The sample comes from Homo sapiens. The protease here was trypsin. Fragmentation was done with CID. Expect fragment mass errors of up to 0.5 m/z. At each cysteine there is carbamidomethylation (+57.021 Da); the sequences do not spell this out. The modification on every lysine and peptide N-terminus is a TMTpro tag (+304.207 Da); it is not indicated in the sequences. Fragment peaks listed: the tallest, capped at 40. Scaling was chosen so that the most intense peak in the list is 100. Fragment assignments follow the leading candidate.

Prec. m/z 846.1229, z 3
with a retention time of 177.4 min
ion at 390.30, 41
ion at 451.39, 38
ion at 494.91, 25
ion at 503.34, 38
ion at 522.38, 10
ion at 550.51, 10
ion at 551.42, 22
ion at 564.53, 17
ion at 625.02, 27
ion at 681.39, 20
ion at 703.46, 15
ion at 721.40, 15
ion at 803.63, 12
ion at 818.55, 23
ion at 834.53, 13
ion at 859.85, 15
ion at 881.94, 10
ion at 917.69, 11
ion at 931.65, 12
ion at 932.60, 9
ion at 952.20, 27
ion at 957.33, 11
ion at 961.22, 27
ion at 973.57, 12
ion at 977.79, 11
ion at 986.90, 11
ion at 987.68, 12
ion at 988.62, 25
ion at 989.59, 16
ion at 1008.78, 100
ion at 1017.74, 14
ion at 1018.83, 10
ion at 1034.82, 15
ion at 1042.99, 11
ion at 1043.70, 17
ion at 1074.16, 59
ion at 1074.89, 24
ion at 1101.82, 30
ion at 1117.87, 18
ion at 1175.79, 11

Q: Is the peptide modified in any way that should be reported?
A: No, nothing to report.

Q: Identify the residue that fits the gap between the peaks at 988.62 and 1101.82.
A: The interval measures 113.20 and matches leucine or isoleucine (L/I), residue mass 113.08.

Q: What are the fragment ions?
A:
m/z 390.30: y3 +SQR
m/z 503.34: y4 +L
m/z 703.46: y6 +SL
m/z 818.55: y7 +D
m/z 931.65: y8 +I
m/z 1175.79: y10 +DE
m/z 721.40: b3 +CQQ
m/z 988.62: b6 +PAV
m/z 1101.82: b7 +I
m/z 681.39: b9²⁺ +FI
m/z 803.63: b11²⁺ +DE
m/z 917.69: b13²⁺ +ID
m/z 961.22: b14²⁺ +S
m/z 1017.74: b15²⁺ +L
m/z 1074.16: b16²⁺ +L
m/z 1117.87: b17²⁺ +S
m/z 952.20: b14-H2O²⁺
m/z 1008.78: b15-H2O²⁺
m/z 989.59: b6 13C

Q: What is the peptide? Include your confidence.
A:
1. CQQPAVIFIDEIDSLLSQR (confident, 99%)

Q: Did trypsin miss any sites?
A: The peptide contains none.

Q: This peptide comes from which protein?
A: Fidgetin-like protein 1 (FIGNL1, Q6PIW4), residues 491 to 509.

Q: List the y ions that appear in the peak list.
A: y3, y4, y6, y7, y8 and y10.